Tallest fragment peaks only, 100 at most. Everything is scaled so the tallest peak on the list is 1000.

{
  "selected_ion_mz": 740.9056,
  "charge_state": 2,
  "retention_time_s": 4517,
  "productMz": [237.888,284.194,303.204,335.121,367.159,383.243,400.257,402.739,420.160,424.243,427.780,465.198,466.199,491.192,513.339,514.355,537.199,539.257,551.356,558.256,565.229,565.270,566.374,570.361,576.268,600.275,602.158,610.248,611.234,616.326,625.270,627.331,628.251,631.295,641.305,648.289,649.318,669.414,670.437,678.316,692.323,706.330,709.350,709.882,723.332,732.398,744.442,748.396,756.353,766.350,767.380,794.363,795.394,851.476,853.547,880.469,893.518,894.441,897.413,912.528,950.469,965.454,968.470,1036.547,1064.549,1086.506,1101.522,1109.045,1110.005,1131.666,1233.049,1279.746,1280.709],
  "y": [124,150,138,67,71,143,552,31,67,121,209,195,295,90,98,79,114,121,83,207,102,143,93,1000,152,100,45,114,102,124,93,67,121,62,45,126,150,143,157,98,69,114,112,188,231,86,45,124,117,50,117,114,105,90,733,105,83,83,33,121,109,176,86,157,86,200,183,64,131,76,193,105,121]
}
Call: TTFDYLAVGIPVGK
Assignment confidence: highly likely
Modifications: none
Formula: C70H109N15O20
Monoisotopic mass: 1479.7973 Da
Precursor mass error: -0.5 ppm
Explained intensity: 34%
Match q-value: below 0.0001
Protein: Long-chain fatty acid transport protein (SAMN05444388_101530, A0A1M5GR50)
Protein positions: 97-110
Protein's organism: Flavobacterium johnsoniae
Precursor neutral mass: 1479.797 Da
Annotated peaks:
mz,ion
303.204,y3
400.257,y4
465.198,b4
513.339,y5
570.361,y6
610.248,b5-H2O
628.251,b5
723.332,b6-H2O
732.398,precursor-NH3^2
794.363,b7-H2O
853.547,y9
950.469,b9-H2O
968.470,b9

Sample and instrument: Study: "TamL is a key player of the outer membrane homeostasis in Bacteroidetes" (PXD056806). The analysed material came from Flavobacterium johnsoniae. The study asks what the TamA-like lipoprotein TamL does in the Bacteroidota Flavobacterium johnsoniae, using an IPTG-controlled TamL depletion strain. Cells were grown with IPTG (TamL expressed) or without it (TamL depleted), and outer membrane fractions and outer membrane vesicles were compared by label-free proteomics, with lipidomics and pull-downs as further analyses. Sample conditions: medium: CYE medium. Proteins were cut into peptides with trypsin. Instrument used: timsTOF Pro.